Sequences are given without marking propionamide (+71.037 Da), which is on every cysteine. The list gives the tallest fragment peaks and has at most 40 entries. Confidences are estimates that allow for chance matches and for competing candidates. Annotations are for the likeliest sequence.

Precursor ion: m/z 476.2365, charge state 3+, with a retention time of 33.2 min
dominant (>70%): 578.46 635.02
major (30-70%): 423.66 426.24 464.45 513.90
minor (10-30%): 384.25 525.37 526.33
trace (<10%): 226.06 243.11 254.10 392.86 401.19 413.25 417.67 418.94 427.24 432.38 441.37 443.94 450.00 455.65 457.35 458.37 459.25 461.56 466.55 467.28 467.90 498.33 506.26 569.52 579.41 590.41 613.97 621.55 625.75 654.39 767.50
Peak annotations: {"432.38": "y3", "590.41": "y5", "513.90": "y8^2", "578.46": "y9^2", "635.02": "y10^2", "423.66": "y10^3", "401.19": "b4", "498.33": "b9^2", "569.52": "y9-H2O^2", "254.10": "b3-H2O", "384.25": "b4-NH3"}
Best match: GTIESWYGTEKR [90%]
Modifications: none | Elemental formula: C63H95N17O21 | Calculated mass: 1425.6888 Da | Error: -0.8 ppm | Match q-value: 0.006 | Neutral mass: 1425.688 Da

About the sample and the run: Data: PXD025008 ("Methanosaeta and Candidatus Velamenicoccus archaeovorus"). Sample conditions: run type: fraction series; organism: Methanosaeta and Candidatus Velamenicoccus archaeovorus (enrichment culture); material: cells; medium: methanogenic medium with limonene as carbon source; extract: 10 000 S pellet (10kS cells); fraction: gel slice 02. The digestion used trypsin. Instrument: LTQ Orbitrap Velos; fragmentation: CID. Fragment masses are of low resolution, good to about 0.5 m/z.